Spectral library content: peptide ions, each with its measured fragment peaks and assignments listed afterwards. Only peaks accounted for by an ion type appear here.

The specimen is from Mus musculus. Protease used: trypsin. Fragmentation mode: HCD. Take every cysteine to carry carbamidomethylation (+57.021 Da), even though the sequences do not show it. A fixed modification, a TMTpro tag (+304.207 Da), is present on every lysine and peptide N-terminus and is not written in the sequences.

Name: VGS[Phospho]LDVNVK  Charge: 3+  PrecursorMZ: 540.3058
305.213 -- 127 cleaved tag
376.286 -- 60 a1
404.282 -- 234 b1
451.319 -- 999 y1
461.303 -- 88 b2
530.324 -- 112 b3-98
550.387 -- 258 y2
643.408 -- 195 b4-98
647.402 -- 109 y3-17
664.429 -- 250 y3
758.434 -- 789 b5-98
856.410 -- 208 b5
857.501 -- 70 b6-98
971.543 -- 64 b7-98
Match probability: 99%

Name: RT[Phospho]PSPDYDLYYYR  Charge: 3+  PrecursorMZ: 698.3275
136.075 -- 507 immonium Y
175.119 -- 350 y1
231.161 -- 113 b1^2
272.680 -- 999 b2-98^2
305.214 -- 284 cleaved tag
321.155 -- 142 y2-17
321.206 -- 146 b3-98^2
321.668 -- 425 b2^2
364.722 -- 205 b4-98^2
404.704 -- 223 b4-18^2
470.762 -- 131 b6-98^2
491.177 -- 140 internal PDYD
544.351 -- 173 b2-98
609.807 -- 162 b8-98^2
610.307 -- 225 b8-98^2+i
664.306 -- 128 y4
777.392 -- 461 y5
1055.481 -- 322 y7
1267.560 -- 195 y9
1451.645 -- 111 y11
Match probability: 99%

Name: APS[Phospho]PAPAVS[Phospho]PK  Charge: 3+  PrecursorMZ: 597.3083
141.102 -- 167 internal PA-28
169.097 -- 302 internal PA
268.165 -- 60 internal PAV
274.689 -- 195 y2^2
305.214 -- 178 cleaved tag
309.200 -- 136 y3-98^2
337.186 -- 237 internal PAPA
348.256 -- 133 a1
358.734 -- 391 y4-98^2
376.251 -- 999 b1
394.252 -- 119 y5-98^2
434.236 -- 38 y5-18^2
442.779 -- 574 y6-98^2
451.319 -- 509 y1
491.763 -- 120 y6^2
542.324 -- 563 b3-98
548.371 -- 726 y2
617.392 -- 267 y3-98
639.377 -- 40 b4-98
640.301 -- 43 b3
710.413 -- 481 b5-98
716.460 -- 225 y4-98
780.395 -- 106 a5
787.497 -- 116 y5-98
808.390 -- 208 b5
878.504 -- 41 b7-98
884.549 -- 212 y6-98
Match probability: 99%